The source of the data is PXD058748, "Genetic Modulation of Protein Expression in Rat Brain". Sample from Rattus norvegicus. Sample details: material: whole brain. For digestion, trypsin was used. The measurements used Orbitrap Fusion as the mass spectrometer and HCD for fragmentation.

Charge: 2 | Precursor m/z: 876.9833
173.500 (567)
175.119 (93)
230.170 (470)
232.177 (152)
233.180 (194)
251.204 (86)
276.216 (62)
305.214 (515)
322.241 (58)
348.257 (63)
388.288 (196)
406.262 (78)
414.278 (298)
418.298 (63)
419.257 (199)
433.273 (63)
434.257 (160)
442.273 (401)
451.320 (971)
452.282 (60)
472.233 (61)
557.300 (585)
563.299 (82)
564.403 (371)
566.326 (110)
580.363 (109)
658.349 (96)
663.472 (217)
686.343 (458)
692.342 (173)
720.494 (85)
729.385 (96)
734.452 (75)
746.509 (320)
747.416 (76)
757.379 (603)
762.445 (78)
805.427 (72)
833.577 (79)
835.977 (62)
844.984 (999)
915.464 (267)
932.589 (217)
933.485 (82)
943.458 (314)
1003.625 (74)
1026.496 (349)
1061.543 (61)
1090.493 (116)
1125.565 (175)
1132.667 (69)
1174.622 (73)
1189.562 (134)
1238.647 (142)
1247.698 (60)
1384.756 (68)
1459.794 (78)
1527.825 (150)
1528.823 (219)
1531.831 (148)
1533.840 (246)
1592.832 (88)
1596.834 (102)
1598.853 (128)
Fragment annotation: 305.21 whole tag, 414.28 a1, 442.27 b1, 451.32 y1, 472.23 b5(2+), 557.30 b2, 564.40 y2, 658.35 a3, 663.47 y3, 686.34 b3, 729.39 a4, 746.51 y4-64, 757.38 b4, 844.98 precursor-64(2+), 915.46 a5, 932.59 y5-64, 943.46 b5, 1003.63 y6-64, 1026.50 b6-64, 1090.49 b6, 1125.57 b7-64, 1132.67 y7-64, 1189.56 b7, 1238.65 b8-64, 1247.70 y8-64
First choice: (tmtpro)-HDEAWM(ox)VLK(tmtpro)
Probability: 0.99
Chemical formula: C67[13C]14H127N15[15N]4O21S | Calculated mass: 1751.9526 Da | Explained intensity: 61% | Protein match: Synaptic vesicle glycoprotein 2A (Sv2a, Q02563) | Location: 367-375 | Precursor neutral mass: 1751.952 Da | Order not fixed by the main ion series: none
Probably co-isolated: (tmtpro)-EEELQQLEK(tmtpro), charge 2, m/z 877.49; its peaks: 563.30 b2, 580.36 y2, 692.34 b3, 805.43 b4, 933.49 b5, 1061.54 b6, 1174.62 b7